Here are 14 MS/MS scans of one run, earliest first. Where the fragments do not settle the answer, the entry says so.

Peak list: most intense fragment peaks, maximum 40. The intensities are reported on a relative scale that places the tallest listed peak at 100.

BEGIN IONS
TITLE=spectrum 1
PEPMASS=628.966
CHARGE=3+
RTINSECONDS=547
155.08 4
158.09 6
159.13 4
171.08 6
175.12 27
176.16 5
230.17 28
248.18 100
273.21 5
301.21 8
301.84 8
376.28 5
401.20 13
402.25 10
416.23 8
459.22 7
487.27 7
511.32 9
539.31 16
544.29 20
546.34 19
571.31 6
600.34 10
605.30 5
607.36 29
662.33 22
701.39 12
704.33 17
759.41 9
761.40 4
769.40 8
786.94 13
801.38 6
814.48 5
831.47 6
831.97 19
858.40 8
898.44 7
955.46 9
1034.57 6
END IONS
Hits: no reliable match

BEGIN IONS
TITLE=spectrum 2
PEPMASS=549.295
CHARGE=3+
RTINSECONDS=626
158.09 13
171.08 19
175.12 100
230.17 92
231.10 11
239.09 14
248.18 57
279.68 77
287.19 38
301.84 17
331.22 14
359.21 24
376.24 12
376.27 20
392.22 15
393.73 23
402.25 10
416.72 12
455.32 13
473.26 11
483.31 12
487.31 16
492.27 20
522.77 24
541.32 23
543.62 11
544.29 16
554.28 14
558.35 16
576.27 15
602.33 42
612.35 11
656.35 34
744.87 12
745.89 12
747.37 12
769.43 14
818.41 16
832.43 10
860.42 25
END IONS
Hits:
1. EK(tmt)DEEIDNIRR | high, 99%
Fragment annotation: y1-17 at 158.09, y1 at 175.12, cleaved tag at 230.17, y4^2 at 279.68, y2 at 331.22, y6^2 at 393.73, b2 at 487.31, y8^2 at 522.77, y4-17 at 541.32, precursor-17^3 at 543.62, y4 at 558.35, b3 at 602.33, y5-17 at 656.35, y6-17 at 769.43, a5 at 832.43, b5 at 860.42

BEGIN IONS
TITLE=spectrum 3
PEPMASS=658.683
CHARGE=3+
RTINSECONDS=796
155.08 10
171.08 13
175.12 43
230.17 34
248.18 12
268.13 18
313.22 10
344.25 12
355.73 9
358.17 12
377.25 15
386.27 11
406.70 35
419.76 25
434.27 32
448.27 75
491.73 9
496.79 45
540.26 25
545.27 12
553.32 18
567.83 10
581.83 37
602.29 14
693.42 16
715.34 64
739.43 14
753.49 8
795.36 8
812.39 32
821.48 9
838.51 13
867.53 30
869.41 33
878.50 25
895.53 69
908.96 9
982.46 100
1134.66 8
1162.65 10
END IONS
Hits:
1. (tmt)-RGPLGAGGPP(ox)GPP(ox)GPSGER | fairly high, 90%
Fragment annotation: internal-GP at 155.08, internal-P(ox)G at 171.08, y1 at 175.12, cleaved tag at 230.17, internal-GPP(ox) at 268.13, b5^2 at 355.73, y7^2 at 358.17, b1 at 386.27, y8^2 at 406.70, b7^2 at 419.76, b8^2 at 448.27, y10^2 at 491.73, b9^2 at 496.79, y11^2 at 540.26, y5 at 545.27, b10^2 at 553.32, b11^2 at 581.83, y6 at 602.29, b5-17 at 693.42, y7 at 715.34, y8-17 at 795.36, y8 at 812.39, b7-17 at 821.48, b7 at 838.51, a8 at 867.53, y9 at 869.41, b8-17 at 878.50, b8 at 895.53, y10 at 982.46, a11 at 1134.66, b11 at 1162.65

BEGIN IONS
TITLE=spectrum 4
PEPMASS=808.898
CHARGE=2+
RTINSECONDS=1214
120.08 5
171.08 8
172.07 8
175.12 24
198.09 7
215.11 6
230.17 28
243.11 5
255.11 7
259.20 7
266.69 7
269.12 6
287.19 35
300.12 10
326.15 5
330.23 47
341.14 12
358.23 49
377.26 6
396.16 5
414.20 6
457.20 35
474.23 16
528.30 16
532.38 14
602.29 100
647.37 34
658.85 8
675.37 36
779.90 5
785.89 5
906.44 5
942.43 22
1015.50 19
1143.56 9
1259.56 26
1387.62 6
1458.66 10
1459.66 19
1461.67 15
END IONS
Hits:
1. (tmt)-GAP(ox)GFPGADGAP(ox)GER | medium, 75%
Fragment annotation: imm. F at 120.08, internal-P(ox)G at 171.08, y1 at 175.12, cleaved tag at 230.17, a1 at 259.20, b1 at 287.19, internal-P(ox)GE at 300.12, a2 at 330.23, internal-PGAD at 341.14, b2 at 358.23, y4-17 at 457.20, y4 at 474.23, b4 at 528.30, y6 at 602.29, a5 at 647.37, b5 at 675.37, y10 at 942.43, b9 at 1015.50, b11 at 1143.56, y13 at 1259.56

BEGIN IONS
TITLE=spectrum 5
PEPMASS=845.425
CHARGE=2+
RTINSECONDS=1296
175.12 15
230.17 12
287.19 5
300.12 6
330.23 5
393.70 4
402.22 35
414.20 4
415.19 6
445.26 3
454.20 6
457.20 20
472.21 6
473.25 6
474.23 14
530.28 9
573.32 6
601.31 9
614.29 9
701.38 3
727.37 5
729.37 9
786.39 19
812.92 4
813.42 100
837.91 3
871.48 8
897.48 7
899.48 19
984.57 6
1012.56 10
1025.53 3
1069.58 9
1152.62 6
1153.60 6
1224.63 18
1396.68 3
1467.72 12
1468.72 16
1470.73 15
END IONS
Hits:
1. (tmt)-GDAGAQGLIGM(ox)P(ox)GER | medium, 70%
Fragment annotation: y1 at 175.12, cleaved tag at 230.17, b1 at 287.19, internal-P(ox)GE at 300.12, b2 at 402.22, a3 at 445.26, y4-17 at 457.20, b3 at 473.25, y4 at 474.23, b4 at 530.28, a5 at 573.32, b5 at 601.31, y6-64 at 614.29, a6 at 701.38, y7-64 at 727.37, b6 at 729.37, b7 at 786.39, precursor-64^2 at 813.42, a8 at 871.48, y9-64 at 897.48, b8 at 899.48, a9 at 984.57, b9 at 1012.56, y10-64 at 1025.53, b10 at 1069.58, b11-64 at 1152.62, y12-64 at 1153.60, y13-64 at 1224.63

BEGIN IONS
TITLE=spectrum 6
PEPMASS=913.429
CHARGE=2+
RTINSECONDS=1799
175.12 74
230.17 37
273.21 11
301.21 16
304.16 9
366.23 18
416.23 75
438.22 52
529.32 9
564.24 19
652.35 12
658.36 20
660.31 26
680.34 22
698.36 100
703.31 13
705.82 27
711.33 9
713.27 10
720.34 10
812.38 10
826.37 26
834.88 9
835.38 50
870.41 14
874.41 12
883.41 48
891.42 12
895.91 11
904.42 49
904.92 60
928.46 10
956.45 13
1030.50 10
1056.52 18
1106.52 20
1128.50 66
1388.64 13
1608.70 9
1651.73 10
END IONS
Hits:
1. (tmt)-ADIEFEGDGVHTER and a sodium ion in place of a proton (+21.982 Da), position not fixed by the fragments | fairly high, 90%
Fragment annotation: y1 at 175.12, cleaved tag at 230.17, a1 at 273.21, b1 at 301.21, y2 at 304.16, b2 at 416.23, b3 at 529.32, b4 at 658.36, y6-18 at 680.34, y6 at 698.36, y12^2 at 705.82, b11^2 at 711.33, b13^2 at 826.37, y8 at 870.41, precursor-18^2 at 904.42, precursor-17^2 at 904.92, a6 at 928.46, b6 at 956.45, b8 at 1128.50, b13 at 1651.73

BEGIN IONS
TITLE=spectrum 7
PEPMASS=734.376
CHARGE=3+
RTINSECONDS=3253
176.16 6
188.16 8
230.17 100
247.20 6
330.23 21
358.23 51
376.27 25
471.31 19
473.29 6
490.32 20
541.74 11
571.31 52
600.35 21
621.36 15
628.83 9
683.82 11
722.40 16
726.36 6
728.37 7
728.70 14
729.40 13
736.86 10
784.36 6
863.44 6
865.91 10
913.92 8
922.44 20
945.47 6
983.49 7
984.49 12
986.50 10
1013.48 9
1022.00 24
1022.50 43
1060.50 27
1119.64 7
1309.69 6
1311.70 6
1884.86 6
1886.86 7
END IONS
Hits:
1. (tmt)-QIEESEDVANLTMNK(tmt) plus a sodium ion in place of a proton (+21.982 Da), site not determined | fairly high, 90%
Fragment annotation: cleaved tag at 230.17, a1 at 330.23, b1 at 358.23, y1 at 376.27, b2 at 471.31, y2-17 at 473.29, y2 at 490.32, b3 at 600.35, y3 at 621.36, y9^2 at 628.83, y4 at 722.40, precursor-18^3 at 728.37, precursor-17^3 at 728.70, b4 at 729.40, y11^2 at 736.86, y13^2 at 865.91, y14^2 at 922.44, b6 at 945.47, y8 at 1119.64

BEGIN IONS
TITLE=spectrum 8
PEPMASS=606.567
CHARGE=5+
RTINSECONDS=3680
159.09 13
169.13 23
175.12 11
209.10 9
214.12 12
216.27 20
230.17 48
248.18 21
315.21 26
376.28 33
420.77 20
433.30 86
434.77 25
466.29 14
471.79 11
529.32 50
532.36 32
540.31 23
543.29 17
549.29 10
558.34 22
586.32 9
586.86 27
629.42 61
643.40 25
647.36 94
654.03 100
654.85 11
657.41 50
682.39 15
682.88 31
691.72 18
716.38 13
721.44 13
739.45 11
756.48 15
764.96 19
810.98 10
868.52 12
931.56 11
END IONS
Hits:
1. (tmt)-LADPLIVHRPAHASHDILVIPVGK(tmt) as its M+2 isotope | fairly high, 90%
Fragment annotation: internal-AH at 209.10, cleaved tag at 230.17, y4^2 at 315.21, y1 at 376.28, y2 at 433.30, b3 at 529.32, y3 at 532.36, y4 at 629.42, b16^3 at 654.03, b17^3 at 691.72, b5-18 at 721.44, b5 at 739.45, b13^2 at 810.98

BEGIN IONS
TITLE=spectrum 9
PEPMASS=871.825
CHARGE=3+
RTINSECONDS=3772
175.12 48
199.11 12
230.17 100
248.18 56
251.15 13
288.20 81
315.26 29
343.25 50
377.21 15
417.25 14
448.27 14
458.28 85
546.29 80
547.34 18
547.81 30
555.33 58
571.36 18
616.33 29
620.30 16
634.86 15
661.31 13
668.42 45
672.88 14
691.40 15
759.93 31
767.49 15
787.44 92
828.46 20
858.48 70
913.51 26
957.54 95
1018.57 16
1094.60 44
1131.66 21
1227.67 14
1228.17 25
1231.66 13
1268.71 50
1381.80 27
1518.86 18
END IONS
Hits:
1. (tmt)-LDITDAVHHLHLK(tmt)DEEIR as its M+1 isotope | high, 99%
Fragment annotation: y1 at 175.12, cleaved tag at 230.17, internal-HL at 251.15, y2 at 288.20, a1 at 315.26, b1 at 343.25, y3 at 417.25, b2 at 458.28, y4 at 546.29, b8^2 at 547.81, b3 at 571.36, b9^2 at 616.33, y8^2 at 634.86, y5 at 661.31, b10^2 at 672.88, y9^2 at 691.40, y10^2 at 759.93, b5 at 787.44, y11^2 at 828.46, b6 at 858.48, y13^2 at 913.51, b7 at 957.54, y6 at 1018.57, b8 at 1094.60, y7 at 1131.66, b9 at 1231.66, y8 at 1268.71, y9 at 1381.80, y10 at 1518.86

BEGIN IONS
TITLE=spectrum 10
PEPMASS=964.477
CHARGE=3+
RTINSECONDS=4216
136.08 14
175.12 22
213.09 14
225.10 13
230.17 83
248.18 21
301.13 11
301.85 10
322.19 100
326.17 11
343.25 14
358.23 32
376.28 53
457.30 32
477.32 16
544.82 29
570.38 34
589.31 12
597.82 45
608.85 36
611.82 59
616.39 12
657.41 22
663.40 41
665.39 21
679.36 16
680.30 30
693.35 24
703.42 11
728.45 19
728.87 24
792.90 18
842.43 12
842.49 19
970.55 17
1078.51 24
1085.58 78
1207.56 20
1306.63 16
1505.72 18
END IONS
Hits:
1. (tmt)-QVLSANQDHYAQVEGLLDENDFR as its M+1 isotope | high, 99%
Fragment annotation: imm. Y at 136.08, y1 at 175.12, cleaved tag at 230.17, internal-HY at 301.13, y2 at 322.19, b1 at 358.23, b2 at 457.30, b3 at 570.38, b9^2 at 611.82, b4 at 657.41, y5 at 680.30, b10^2 at 693.35, b5 at 728.45, b11^2 at 728.87, b12^2 at 792.90, b13^2 at 842.43, b6 at 842.49, b7 at 970.55, y9 at 1078.51, b8 at 1085.58, y10 at 1207.56, y11 at 1306.63, y13 at 1505.72

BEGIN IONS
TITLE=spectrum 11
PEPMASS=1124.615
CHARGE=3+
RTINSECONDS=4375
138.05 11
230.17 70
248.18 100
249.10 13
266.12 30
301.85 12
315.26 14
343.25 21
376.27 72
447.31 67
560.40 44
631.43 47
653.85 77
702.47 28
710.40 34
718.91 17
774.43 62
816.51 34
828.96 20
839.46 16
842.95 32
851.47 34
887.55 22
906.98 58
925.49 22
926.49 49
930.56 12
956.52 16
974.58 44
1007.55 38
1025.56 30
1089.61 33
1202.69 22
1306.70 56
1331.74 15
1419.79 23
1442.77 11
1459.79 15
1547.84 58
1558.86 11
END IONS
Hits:
1. (tmt)-ARLTQENFDLQHQVQELDSANAALAK(tmt) as its M+3 isotope | fairly high, 85%
Fragment annotation: cleaved tag at 230.17, y1 at 376.27, y2 at 447.31, y3 at 560.40, y4 at 631.43, y5 at 702.47, y6 at 816.51, y7 at 887.55, y8 at 974.58, b7-17 at 1025.56, y9 at 1089.61, y10 at 1202.69, y11 at 1331.74, y12-17 at 1442.77, y12 at 1459.79, y13 at 1558.86

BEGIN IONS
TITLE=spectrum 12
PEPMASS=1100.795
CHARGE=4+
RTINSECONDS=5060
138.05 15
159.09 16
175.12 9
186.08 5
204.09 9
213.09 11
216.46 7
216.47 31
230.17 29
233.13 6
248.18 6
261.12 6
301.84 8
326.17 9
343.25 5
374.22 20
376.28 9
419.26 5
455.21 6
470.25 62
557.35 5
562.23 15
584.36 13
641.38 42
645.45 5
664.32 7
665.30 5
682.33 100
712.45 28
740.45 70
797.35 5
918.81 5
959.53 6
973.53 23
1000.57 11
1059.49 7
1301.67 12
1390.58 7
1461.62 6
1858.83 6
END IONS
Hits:
1. (tmt)-GSPIGVPYWDWTK(tmt)PM(ox)THLPDLAASEDYVDPN(deam)GHTR as its M+2 isotope | fairly high, 90%
Fragment annotation: imm. W at 159.09, y1 at 175.12, internal-PD at 213.09, cleaved tag at 230.17, internal-PY-28 at 233.13, internal-PY at 261.12, internal-LPD at 326.17, b2 at 374.22, y4 at 470.25, internal-PYWD at 562.23, b4 at 584.36, b5 at 641.38, y6-18 at 664.32, y6-17 at 665.30, y6 at 682.33, a6 at 712.45, b6 at 740.45, y7 at 797.35, b13^2 at 973.53, b8 at 1000.57, y9 at 1059.49, b10 at 1301.67, y12 at 1390.58, y13 at 1461.62

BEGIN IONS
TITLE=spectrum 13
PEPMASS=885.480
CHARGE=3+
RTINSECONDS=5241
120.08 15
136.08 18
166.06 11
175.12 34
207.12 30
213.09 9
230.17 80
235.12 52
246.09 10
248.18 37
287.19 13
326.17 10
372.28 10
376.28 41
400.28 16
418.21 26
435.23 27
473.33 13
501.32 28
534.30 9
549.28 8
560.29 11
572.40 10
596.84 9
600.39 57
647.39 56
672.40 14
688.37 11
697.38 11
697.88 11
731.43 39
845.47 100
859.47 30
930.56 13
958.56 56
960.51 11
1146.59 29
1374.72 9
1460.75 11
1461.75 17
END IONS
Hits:
1. (tmt)-GITVMNLPHSNIWTPDIVPYR as its M+2 isotope | high, 99%
Fragment annotation: imm. Y at 136.08, y1 at 175.12, internal-PH-28 at 207.12, internal-PD at 213.09, cleaved tag at 230.17, internal-PH at 235.12, internal-MN at 246.09, b1 at 287.19, internal-PDI at 326.17, a2 at 372.28, b2 at 400.28, y3-17 at 418.21, y3 at 435.23, a3 at 473.33, b3 at 501.32, y4 at 534.30, internal-PHSNI at 549.28, a4 at 572.40, b9^2 at 596.84, b4 at 600.39, y5 at 647.39, b11-18^2 at 688.37, b11^2 at 697.38, b11^2 isotope at 697.88, b5 at 731.43, b6 at 845.47, y7 at 859.47, a7 at 930.56, b7 at 958.56, y8 at 960.51, y9 at 1146.59, y12 at 1460.75, y12 isotope at 1461.75

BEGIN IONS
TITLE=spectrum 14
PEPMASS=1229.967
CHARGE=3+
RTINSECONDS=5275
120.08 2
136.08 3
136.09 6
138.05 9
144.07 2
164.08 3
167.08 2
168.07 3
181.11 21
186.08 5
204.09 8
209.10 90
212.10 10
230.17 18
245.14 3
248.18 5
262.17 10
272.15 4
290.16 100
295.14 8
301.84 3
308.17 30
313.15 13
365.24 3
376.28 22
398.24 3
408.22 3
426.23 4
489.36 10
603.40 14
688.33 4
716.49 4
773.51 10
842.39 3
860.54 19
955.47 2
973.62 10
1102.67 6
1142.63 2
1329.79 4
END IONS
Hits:
1. (tmt)-HAVPNTLFDYEDLGYNYDNLEISGLNLK(tmt) as its M+2 isotope | fairly high, 85%
Fragment annotation: imm. F at 120.08, imm. Y at 136.08, cleaved tag at 230.17, internal-PNT-18 at 295.14, internal-PNT at 313.15, y1 at 376.28, internal-GLNL at 398.24, internal-PNTL at 426.23, y2 at 489.36, y3 at 603.40, internal-PNTLFD at 688.33, y4 at 716.49, y5 at 773.51, y6 at 860.54, y7 at 973.62, y8 at 1102.67, y10 at 1329.79

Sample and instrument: Derived from Haliotis discus hannai. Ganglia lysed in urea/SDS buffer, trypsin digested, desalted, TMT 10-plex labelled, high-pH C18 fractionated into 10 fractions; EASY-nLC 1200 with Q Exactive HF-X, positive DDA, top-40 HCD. Recorded for this sample: run type: fraction series; material: cerebral ganglion; time of day: 00:00 (group D) and 12:00 (group L) mixed in TMT set. Enzyme used for proteolysis: trypsin. Note that fragmentation was by HCD.